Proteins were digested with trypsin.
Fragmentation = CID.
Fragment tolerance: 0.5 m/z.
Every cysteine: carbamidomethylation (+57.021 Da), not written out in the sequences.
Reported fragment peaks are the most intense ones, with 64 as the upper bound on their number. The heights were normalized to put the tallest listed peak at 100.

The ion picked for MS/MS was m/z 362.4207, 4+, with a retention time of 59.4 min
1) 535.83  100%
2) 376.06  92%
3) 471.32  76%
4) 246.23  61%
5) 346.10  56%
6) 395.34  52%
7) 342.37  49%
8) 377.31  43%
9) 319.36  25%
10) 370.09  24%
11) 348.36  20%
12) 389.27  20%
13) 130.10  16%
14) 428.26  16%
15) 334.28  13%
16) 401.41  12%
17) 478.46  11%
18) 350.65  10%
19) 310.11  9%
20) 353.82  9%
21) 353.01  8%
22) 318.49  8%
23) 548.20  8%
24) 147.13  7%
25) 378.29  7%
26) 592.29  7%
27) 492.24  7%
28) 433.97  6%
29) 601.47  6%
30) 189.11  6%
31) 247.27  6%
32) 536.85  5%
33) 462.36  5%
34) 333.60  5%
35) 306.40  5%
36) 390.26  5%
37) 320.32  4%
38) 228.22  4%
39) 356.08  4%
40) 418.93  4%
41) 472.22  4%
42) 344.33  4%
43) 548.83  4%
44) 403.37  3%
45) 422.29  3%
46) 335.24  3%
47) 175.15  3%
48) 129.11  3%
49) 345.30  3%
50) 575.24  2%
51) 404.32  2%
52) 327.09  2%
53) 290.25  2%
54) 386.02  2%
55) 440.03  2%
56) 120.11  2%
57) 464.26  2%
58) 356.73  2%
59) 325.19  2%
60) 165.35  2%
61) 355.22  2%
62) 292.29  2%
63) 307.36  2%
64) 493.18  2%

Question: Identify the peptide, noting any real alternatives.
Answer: FHHPYSWDMVK, 98%

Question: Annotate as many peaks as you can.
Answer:
m/z 130.10: y1-NH3
m/z 147.13: y1
m/z 246.23: y2
m/z 319.36: b7+++
m/z 377.31: y3
m/z 378.29: y3 13C
m/z 401.41: b9+++
m/z 422.29: b3
m/z 478.46: b7++
m/z 492.24: y4
m/z 493.18: y4 13C
m/z 535.83: b8++

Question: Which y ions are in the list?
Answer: y1, y2, y3 and y4.

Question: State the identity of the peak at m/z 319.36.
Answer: m/z 319.36 is identified as b7+++, representing the first 7 residues (FHHPYSW), charge 3+.